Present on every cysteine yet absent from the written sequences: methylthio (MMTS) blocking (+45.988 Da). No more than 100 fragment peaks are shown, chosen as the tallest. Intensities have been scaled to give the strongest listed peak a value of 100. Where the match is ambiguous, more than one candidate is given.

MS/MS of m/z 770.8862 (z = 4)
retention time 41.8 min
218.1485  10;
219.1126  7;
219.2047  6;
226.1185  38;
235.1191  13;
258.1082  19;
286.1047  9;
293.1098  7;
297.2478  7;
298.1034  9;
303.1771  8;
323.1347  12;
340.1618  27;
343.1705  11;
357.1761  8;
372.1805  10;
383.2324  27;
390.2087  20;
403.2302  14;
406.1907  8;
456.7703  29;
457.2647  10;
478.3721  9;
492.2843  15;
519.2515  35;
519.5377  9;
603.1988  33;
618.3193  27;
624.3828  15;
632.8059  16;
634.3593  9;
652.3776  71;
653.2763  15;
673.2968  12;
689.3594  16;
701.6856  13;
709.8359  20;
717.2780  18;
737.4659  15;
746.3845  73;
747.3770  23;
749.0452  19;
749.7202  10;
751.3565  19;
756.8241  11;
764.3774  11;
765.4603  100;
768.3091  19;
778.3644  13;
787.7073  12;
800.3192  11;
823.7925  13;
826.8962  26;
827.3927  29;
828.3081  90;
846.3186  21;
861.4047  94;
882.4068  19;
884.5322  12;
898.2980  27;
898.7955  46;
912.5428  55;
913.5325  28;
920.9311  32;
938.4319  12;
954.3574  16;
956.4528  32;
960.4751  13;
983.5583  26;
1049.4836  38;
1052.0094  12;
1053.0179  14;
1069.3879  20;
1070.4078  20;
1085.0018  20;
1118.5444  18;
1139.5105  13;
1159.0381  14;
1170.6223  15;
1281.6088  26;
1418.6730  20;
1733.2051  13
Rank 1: EGRPVLLFAGEATSPHHYGTVN(+0.98)GAVESGAR
Conf.: 0.99
Elemental formula: C134H206N40O44
Calculated mass: 3079.5112 Da
Bond coverage: 20 of 29
Observed mass: 3079.516 Da
Order not fixed by the main ion series: E1-R3, P4-L6, G10-E11, T13-S14, G19-T20, G28-R30
Fragment matches:
y(3) 303.1771
y(4) 390.2087
y(5) 519.2515
y(6) 618.3193
y(7) 689.3594
y(8) 746.3845
y(9) 861.4047
y(10) 960.4751
y(12) 1118.5444
y(13) 1281.6088
y(14) 1418.6730
y(14)^2 709.8359
y(15)^2 778.3644
y(16)^2 826.8962
y(18)^2 920.9311
y(19)^2 956.4528
y(21)^2 1049.4836
y(22)^2 1085.0018
b(3) 343.1705
b(6) 652.3776
b(7) 765.4603
b(7)^2 383.2324
b(8)^2 456.7703
b(9) 983.5583
b(9)^2 492.2843
b(6)-H2O 634.3593
a(6) 624.3828
a(7) 737.4659
int FA 219.1126
int PH 235.1191
int AGE 258.1082
int ATSP 357.1761
int PHH 372.1805
y(16)^2 isotope 827.3927

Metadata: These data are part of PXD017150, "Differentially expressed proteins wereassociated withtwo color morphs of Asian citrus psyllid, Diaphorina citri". Biological source: Diaphorina citri. Digestion enzyme: trypsin. The experiment used Q Exactive as its mass spectrometer.